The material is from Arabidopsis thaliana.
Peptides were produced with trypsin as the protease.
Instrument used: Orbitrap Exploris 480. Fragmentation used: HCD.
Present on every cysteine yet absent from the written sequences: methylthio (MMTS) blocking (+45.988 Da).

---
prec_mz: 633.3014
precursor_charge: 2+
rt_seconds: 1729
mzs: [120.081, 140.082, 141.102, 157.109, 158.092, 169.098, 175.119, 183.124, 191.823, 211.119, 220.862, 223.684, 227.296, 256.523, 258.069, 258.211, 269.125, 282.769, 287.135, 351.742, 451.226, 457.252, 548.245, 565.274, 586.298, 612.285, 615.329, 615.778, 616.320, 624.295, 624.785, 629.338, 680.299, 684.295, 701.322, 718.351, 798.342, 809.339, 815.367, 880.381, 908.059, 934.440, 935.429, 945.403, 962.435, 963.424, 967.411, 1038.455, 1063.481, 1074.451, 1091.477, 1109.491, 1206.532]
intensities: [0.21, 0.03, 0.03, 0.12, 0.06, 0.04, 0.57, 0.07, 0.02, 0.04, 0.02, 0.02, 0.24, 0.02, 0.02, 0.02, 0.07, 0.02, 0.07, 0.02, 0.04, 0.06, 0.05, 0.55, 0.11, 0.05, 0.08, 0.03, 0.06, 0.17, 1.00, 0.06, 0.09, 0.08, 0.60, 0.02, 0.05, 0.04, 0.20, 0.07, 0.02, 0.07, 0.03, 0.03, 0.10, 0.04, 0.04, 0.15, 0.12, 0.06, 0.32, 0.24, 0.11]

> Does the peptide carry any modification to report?
No, nothing to report.

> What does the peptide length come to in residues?
11 amino acid residues.

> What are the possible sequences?
#1 RAASAEDNFER - 0.90

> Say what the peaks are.
624.785 (precursor-NH3²⁺), 701.322 (b7), 175.119 (y1), 565.274 (y4), 1091.477 (b10), 1109.491 (y10), 120.081 (immonium F), 815.367 (b8), 624.295 (precursor-H2O²⁺), 1038.455 (y9), 1063.481 (a10), 157.109 (y1-H2O), 586.298 (b6), 962.435 (b9), 680.299 (y5), 684.295 (b7-NH3), 287.135 (y2-NH3), 934.440 (a9), 880.381 (y7), 158.092 (y1-NH3), 1074.451 (b10-NH3), 457.252 (b5), 798.342 (b8-NH3), 548.245 (y4-NH3), 451.226 (y3), 967.411 (y8), 211.119 (b2-NH3), 809.339 (y6), 945.403 (b9-NH3)

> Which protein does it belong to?
Coatomer subunit epsilon-1 (At1g30630, Q9SA78), residues 276 to 286.

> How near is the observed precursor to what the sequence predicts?
theoretical_mz=633.2971; error=+6.8 ppm.

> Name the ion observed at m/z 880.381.
m/z 880.381 represents y7, namely the last 7 residues (AEDNFER), charge 1+.

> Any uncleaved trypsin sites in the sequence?
The count is 1, after R1.